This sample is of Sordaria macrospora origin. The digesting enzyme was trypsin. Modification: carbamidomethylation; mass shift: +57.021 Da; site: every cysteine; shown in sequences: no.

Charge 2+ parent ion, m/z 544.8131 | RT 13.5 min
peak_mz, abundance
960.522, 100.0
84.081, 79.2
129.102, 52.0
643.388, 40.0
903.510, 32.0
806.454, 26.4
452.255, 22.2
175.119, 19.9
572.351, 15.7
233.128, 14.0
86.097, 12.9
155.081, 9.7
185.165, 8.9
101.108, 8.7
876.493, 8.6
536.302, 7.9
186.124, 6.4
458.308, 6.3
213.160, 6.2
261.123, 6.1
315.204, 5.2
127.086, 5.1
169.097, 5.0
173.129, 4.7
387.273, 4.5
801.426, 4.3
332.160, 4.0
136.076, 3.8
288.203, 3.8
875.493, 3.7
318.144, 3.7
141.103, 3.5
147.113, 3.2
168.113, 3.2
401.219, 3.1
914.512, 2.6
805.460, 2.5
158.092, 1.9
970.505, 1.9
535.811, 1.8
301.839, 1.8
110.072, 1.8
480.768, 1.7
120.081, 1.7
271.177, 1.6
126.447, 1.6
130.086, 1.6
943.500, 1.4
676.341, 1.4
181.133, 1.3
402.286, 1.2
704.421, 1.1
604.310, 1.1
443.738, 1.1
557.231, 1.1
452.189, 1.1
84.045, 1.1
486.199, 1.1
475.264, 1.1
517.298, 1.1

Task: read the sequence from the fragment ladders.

With m/z 544.8131 and charge 2+, the precursor has a neutral mass of 1087.612 Da.

y-ion series, C-terminus onward, starting at 19.018 (water plus a proton):
y1 175.119: +156.101 = R
y2 288.203: +113.084 = L/I
y3 387.273: +99.070 = V
y4 458.308: +71.035 = A
y5 572.351: +114.043 = N
y6 643.388: +71.037 = A
y7 806.454: +163.066 = Y
y8 903.510: +97.056 = P
y9 960.522: +57.012 = G
MH+ minus the last y ion: 128.10 = K

Start at 1.007 (a proton) and follow the b series from the N-terminus:
b2 186.124: +185.117 = maybe G + K; order not shown
b(n) 801.426: +615.302 = a gap that this step does not resolve
b(n) 914.512: +113.086 = L/I
Last b ion to MH+ minus water: 156.10 = R

The matched peptide is KGPYANAVLR, calculated mass 1087.614 Da. Telling L from I takes more than these masses.

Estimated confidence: almost certain
Assigned peaks: imm(K-NH3) 84.081, imm(L/I) 86.097, a1 101.108, internal GP-CO 127.086, imm(Y) 136.076, internal GP 155.081, y1-NH3 158.092, b2-H2O 168.113, b2-NH3 169.097, y1 175.119, internal VL-CO 185.165, b2 186.124, internal VL 213.160, internal PY-CO 233.128, internal PY 261.123, y2-NH3 271.177, y2 288.203, internal GPY 318.144, internal PYA 332.160, y3 387.273, b8++ 401.219, y8-NH3++ 443.738, y8++ 452.255, y4 458.308, y9++ 480.768, precursor-H2O++ 535.811, precursor-NH3++ 536.302, y5 572.351, y6 643.388, b8 801.426, y7 806.454, y8 903.510, b9 914.512, y9-NH3 943.500, y9 960.522